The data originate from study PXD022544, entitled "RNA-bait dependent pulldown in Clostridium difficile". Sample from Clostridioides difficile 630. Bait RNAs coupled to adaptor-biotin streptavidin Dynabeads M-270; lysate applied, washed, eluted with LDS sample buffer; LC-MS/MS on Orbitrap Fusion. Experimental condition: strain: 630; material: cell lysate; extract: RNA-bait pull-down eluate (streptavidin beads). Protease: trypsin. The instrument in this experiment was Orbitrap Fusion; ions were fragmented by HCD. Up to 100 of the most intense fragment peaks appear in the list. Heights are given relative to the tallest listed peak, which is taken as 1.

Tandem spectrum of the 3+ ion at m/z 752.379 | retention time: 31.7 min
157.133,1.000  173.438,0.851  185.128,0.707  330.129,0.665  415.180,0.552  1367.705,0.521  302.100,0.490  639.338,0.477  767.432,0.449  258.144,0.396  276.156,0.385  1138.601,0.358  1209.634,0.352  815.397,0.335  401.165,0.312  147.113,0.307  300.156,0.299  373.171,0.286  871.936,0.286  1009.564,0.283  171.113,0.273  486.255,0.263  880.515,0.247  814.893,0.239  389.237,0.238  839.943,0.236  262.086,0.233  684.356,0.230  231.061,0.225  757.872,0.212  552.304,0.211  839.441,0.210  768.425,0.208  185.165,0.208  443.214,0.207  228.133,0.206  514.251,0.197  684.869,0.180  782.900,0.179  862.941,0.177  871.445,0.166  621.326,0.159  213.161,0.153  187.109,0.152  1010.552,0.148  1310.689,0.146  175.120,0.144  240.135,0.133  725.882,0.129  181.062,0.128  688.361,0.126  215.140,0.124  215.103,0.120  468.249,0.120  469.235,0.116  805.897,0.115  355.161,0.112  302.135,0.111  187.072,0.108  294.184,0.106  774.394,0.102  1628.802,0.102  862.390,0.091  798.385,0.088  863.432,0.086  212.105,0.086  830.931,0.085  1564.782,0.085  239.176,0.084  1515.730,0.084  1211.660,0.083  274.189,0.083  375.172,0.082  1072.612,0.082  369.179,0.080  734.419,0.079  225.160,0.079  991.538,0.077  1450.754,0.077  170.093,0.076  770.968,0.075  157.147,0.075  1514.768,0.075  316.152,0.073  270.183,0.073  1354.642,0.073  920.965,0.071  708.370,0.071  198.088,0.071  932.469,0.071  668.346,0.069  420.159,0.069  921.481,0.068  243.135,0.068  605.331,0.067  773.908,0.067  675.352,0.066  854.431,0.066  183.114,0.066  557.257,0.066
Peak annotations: 147.113 [y1]; 157.133 [a2]; 185.128 [b2]; 185.165 [internal VL-CO]; 187.072 [internal AD]; 187.109 [internal DV-CO]; 213.161 [internal VL]; 215.103 [internal DV]; 215.140 [internal EI-CO]; 228.133 [internal LN]; 231.061 [internal DD]; 243.135 [internal EI]; 258.144 [y2-H2O]; 262.086 [internal NM[+15.9949]]; 276.156 [y2]; 300.156 [b3]; 302.100 [internal ADD]; 302.135 [internal TAE]; 330.129 [internal DDV]; 375.172 [internal LNM[+15.9949]]; 389.237 [y3]; 401.165 [internal ADDV]; 415.180 [b4]; 443.214 [internal DDVL]; 486.255 [a5]; 514.251 [b5]; 552.304 [y4]; 605.331 [y10^2]; 621.326 [y5-H2O]; 639.338 [y5]; 675.352 [y12-H2O^2]; 684.356 [y12^2]; 757.872 [y13^2]; 767.432 [y6]; 782.900 [y14-CH4SO^2]; 805.897 [y14-H2O^2]; 814.893 [y14^2]; 815.397 [y14^2 isotope]; 839.441 [y15-CH4SO^2]; 839.943 [y15-CH4SO^2 isotope]; 862.941 [y15-NH3^2]; 871.445 [y15^2]; 880.515 [y7]; 920.965 [y16^2]; 991.538 [y8-H2O]; 1009.564 [y8]; 1138.601 [y9]; 1209.634 [y10]; 1310.689 [y11]; 1367.705 [y12]; 1514.768 [y13]; 1564.782 [y14-CH4SO]; 1628.802 [y14]
Top candidate: LADDVLNM[+15.9949]GTAEEIKSYIEK, near certain
Mods: oxidation on M8
Formula: C97H159N23O36S
Calculated monoisotopic mass: 2254.1039 Da
Bonds covered: 18 of 19
Protein's organism: Clostridioides difficile